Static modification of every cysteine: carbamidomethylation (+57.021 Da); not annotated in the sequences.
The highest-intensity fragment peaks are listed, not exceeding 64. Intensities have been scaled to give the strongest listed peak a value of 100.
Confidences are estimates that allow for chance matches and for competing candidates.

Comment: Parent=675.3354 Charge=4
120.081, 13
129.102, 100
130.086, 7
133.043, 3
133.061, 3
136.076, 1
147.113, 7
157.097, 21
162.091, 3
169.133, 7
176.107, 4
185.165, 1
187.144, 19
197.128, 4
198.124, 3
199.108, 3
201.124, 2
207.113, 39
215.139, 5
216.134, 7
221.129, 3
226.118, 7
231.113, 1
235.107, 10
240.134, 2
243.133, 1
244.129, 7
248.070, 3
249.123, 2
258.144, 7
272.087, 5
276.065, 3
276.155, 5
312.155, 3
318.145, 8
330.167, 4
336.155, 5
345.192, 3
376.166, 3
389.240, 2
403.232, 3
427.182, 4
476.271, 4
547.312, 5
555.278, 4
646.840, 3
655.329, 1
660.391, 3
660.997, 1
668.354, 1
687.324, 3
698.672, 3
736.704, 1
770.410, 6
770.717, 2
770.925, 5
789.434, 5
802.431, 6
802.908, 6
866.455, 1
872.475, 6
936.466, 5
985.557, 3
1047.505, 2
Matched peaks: 147.113 is y1 | 276.155 is y2 | 389.240 is y3 | 476.271 is y4 | 547.312 is y5 | 660.391 is y6 | 789.434 is y7 | 936.466 is y8 | 646.840 is y11^2 | 866.455 is y15^2 | 1047.505 is y18^2 | 698.672 is y18^3 | 157.097 is b2 | 244.129 is b3 | 130.086 is y1-NH3 | 258.144 is y2-H2O | 872.475 is y8-CH4SO | 985.557 is y9-CH4SO | 226.118 is b3-H2O | 129.102 is a2 | 216.134 is a3 | 169.133 is PV-CO internal | 187.144 is TI-CO internal | 197.128 is PV internal | 201.124 is SL internal | 207.113 is SF-CO internal | 215.139 is TI internal | 221.129 is FT-CO internal | 231.113 is FT-H2O internal | 235.107 is SF internal | 243.133 is EI internal | 248.070 is CS internal | 249.123 is FT internal | 276.065 is DC internal | 312.155 is PVD internal | 318.145 is SFT-H2O internal | 330.167 is TID internal | 336.155 is SFT internal | 376.166 is CSK internal | 427.182 is PVDD internal | 555.278 is PVDDK internal | 120.081 is imm F | 133.043 is imm C(cam)
Top hit: GVSFTIDCSKPVDDKIM(ox)EIASLEK (confidence 99%)
Elemental formula: C116H192N28O41S2; Theoretical neutral mass: 2697.3241 Da; Bond coverage: 13 of 23; Precursor neutral mass: 2697.312 Da; Order not fixed by the main ion series: G1-V2, F4-I6, D7-S9, K10-D13, D14-I16

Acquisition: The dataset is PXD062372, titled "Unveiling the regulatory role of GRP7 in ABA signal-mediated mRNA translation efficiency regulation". Sampled organism(s): Arabidopsis thaliana. Experimental condition: material: seedlings, 3 days old; strain: Col-0; genotype: pACTIN2::FLAG-eL18y transgenic; extract: anti-FLAG immunoprecipitate; method: in-gel digest, nanoLC-MS/MS Q Exactive. Peptides were generated by digestion with trypsin. Fragmented by HCD.